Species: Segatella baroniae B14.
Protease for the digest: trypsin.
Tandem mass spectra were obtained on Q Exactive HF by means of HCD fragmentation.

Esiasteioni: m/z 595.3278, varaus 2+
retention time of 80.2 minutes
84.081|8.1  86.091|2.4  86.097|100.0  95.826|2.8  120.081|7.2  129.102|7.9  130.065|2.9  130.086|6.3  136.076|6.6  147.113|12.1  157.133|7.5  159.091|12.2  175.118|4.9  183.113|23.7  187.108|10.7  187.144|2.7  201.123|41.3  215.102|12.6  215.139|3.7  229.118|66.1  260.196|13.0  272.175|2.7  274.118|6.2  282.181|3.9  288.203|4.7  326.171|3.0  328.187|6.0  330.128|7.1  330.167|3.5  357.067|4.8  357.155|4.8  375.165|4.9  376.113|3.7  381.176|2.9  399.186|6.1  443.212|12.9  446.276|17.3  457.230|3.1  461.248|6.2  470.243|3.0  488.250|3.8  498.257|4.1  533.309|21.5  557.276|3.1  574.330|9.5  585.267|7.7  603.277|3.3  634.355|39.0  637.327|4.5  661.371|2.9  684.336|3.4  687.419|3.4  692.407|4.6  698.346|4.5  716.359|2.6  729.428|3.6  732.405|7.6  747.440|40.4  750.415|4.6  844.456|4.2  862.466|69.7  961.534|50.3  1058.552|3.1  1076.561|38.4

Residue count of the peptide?
10 residues in total.

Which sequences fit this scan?
LDVDLTSWLK (99%)

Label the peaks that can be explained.
84.081: K-17 immonium | 86.097: L/I immonium | 129.102: y1-18 | 130.086: y1-17 | 147.113: y1 | 159.091: W immonium | 187.108: internal-DV-28 | 187.144: internal-LT-28 | 201.123: a2 | 215.102: internal-DV | 215.139: internal-LT | 229.118: b2 | 260.196: y2 | 274.118: internal-SW | 328.187: b3 | 330.128: internal-DVD | 330.167: internal-DLT | 357.155: internal-TSW-18 | 375.165: internal-TSW | 443.212: b4 | 446.276: y3 | 488.250: internal-LTSW | 533.309: y4 | 634.355: y5 | 729.428: y6-18 | 747.440: y6 | 844.456: y7-18 | 862.466: y7 | 961.534: y8 | 1058.552: y9-18 | 1076.561: y9

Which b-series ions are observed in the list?
b2, b3 and b4.